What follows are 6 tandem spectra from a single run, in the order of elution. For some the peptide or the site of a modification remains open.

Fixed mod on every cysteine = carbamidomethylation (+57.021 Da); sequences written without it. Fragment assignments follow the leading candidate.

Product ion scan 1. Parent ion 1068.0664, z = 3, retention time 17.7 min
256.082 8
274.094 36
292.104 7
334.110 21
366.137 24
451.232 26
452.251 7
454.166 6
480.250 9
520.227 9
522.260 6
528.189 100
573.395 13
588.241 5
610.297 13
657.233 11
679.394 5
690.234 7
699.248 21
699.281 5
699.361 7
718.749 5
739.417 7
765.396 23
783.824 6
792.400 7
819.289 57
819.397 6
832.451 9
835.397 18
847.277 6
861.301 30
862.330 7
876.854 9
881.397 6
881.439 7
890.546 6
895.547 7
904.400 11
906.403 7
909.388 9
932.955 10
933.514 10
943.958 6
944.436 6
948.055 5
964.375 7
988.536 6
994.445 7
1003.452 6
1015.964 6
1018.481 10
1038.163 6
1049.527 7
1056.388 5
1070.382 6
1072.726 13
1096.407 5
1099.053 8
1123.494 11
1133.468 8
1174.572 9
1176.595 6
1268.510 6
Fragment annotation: nothing assigned
Call: no confident match

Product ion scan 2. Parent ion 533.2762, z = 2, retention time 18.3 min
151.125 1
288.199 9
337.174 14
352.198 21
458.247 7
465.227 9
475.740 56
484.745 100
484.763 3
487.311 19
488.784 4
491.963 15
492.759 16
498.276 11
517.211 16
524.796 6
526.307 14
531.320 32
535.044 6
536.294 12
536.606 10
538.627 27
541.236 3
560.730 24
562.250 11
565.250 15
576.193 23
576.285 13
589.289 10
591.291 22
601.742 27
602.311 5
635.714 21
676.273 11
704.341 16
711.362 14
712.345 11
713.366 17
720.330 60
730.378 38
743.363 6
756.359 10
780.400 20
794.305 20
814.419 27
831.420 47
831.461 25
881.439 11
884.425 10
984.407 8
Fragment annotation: nothing assigned
Call: no confident match

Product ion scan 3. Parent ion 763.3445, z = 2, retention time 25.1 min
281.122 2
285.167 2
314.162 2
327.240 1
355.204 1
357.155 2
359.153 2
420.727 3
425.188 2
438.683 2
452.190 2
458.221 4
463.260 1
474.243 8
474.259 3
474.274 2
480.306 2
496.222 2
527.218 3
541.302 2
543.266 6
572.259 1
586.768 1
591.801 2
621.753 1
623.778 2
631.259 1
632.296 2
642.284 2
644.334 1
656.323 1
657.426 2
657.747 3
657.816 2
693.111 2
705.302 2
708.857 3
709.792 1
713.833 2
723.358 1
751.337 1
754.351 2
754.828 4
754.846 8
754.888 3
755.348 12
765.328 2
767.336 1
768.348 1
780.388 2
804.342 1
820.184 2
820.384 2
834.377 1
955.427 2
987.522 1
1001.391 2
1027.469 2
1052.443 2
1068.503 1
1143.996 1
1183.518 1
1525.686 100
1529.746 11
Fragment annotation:
m/z 425.188: y3
m/z 767.336: y6
m/z 1068.503: y9
m/z 1183.518: y10
m/z 705.302: y12-17(2+)
m/z 642.284: b6-18
m/z 754.351: parent-18(2+)
m/z 754.828: parent-17(2+)
m/z 1525.686: parent
Call: VDQDTTVQVDM[Oxidation]MK 0.30; else VDQDTTVQVDMM[Oxidation]K 0.20; else anything else 0.50

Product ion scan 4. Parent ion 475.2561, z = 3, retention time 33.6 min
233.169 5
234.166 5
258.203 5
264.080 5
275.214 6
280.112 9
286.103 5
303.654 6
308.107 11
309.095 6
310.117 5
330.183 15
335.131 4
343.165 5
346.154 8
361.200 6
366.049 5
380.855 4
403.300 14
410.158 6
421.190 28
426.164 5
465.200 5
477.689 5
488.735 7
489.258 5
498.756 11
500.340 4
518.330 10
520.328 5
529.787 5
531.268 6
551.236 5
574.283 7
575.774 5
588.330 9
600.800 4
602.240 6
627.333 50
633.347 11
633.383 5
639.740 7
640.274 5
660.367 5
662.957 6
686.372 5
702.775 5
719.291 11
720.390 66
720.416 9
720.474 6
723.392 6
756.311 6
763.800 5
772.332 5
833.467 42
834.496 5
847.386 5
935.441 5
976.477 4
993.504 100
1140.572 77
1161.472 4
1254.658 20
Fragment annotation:
m/z 403.300: y3
m/z 518.330: y4
m/z 720.390: y6
m/z 833.467: y7
m/z 993.504: y8
m/z 1140.572: y9
m/z 627.333: y10(2+)
m/z 976.477: y8-17
m/z 686.372: b6-18
m/z 280.112: internal FC-28
m/z 308.107: internal FC
m/z 421.190: internal LFC
Call: AVLFCLSDDKKK 0.99
Explained intensity: 56%; Bond coverage: 7 of 11; Order not shown by the fragments: A1-V2, S7-D8

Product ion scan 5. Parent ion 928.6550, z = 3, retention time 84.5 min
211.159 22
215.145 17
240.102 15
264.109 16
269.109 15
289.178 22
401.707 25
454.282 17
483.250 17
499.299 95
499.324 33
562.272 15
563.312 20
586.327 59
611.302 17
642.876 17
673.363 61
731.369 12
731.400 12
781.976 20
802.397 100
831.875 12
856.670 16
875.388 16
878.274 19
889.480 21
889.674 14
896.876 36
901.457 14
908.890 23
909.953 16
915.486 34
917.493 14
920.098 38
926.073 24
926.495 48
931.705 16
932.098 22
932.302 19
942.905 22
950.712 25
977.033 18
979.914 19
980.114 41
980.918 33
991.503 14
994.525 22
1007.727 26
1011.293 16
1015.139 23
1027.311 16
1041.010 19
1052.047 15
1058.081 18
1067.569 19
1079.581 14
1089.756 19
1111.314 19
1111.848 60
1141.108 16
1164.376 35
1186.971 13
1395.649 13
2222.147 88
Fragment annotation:
m/z 875.388: y6
Call: SYECM[Oxidation]GDCGDFSSYM[Oxidation]SRCHSCR 0.55; else anything else 0.45

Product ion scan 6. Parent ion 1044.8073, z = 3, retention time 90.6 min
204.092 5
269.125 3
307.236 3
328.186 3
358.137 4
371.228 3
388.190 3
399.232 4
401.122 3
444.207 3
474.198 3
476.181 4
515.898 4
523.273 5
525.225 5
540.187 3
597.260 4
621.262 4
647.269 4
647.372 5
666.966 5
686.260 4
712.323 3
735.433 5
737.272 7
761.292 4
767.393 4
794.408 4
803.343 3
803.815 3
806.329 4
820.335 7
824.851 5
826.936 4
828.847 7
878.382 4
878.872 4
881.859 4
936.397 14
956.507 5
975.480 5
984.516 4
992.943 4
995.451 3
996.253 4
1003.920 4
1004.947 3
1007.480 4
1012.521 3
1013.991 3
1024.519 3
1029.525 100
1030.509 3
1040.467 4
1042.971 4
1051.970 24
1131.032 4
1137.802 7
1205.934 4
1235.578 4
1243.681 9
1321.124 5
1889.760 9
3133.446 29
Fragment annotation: nothing assigned
Call: none found

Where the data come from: The sample was digested using trypsin. The peptides were measured on timsTOF Pro.